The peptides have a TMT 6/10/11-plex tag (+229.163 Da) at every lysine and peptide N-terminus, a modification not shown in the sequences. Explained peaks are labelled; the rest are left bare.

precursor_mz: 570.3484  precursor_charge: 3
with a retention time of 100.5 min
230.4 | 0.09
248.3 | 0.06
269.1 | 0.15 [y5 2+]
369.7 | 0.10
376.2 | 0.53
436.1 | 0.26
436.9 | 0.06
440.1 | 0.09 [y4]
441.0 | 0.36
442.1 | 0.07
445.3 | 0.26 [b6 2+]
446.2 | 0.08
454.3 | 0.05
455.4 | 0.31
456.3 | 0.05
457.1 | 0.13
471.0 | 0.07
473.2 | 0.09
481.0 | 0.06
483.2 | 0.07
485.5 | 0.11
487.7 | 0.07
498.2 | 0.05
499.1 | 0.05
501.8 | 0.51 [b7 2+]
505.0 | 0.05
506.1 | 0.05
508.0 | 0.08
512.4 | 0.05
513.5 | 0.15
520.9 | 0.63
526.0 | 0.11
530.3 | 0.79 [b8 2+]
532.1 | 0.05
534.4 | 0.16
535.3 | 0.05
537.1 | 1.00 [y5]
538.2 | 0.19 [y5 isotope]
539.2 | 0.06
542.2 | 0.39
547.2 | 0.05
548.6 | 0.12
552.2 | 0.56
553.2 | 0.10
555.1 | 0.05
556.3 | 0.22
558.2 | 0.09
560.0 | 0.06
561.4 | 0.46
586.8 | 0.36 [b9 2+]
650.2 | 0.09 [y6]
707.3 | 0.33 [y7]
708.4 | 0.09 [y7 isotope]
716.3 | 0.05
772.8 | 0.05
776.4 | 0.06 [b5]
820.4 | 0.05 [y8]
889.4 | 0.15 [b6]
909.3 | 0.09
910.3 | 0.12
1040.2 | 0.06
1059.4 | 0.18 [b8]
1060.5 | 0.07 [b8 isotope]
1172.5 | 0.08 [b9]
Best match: LGQFTLIGIPPAPR, fairly high, 90%
Modified residues: only the fixed ones; Share of listed intensity explained: 40%; Cleavages seen: 6 of 13; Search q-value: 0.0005; Source protein: Stress-70 protein, mitochondrial (HSPA9, P38646); Taxon: Homo sapiens; Measured neutral mass: 1708.023 Da; Termini: one end was not made by the enzyme; Residues whose order the peaks leave open: L1-T5, P11-R14

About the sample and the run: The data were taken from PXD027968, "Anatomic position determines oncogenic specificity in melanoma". The analysed material came from Homo sapiens. The study asks why CRKL amplification drives acral melanoma and identifies CRKL interaction partners by immunoprecipitation mass spectrometry. A melanoma cell line overexpressing V5-tagged CRKL was compared with one overexpressing untagged CRKL, with anti-V5 pull-downs in replicates combined into one TMT11-plex set. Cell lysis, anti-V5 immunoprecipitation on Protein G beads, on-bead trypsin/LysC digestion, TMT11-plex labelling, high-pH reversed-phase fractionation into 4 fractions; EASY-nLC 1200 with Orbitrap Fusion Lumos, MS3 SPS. Conditions of this sample: strain: WM3918; material: melanoma cells; genotype: CRKL overexpression; extract: anti-V5 immunoprecipitation; multiplexed groups: V5-tagged CRKL bait (6 replicates) and untagged CRKL control (5 replicates). Protease: trypsin. Fragmentation was carried out by CID, with Orbitrap Fusion Lumos as the instrument. The fragment scans are low resolution (about ±0.5 m/z).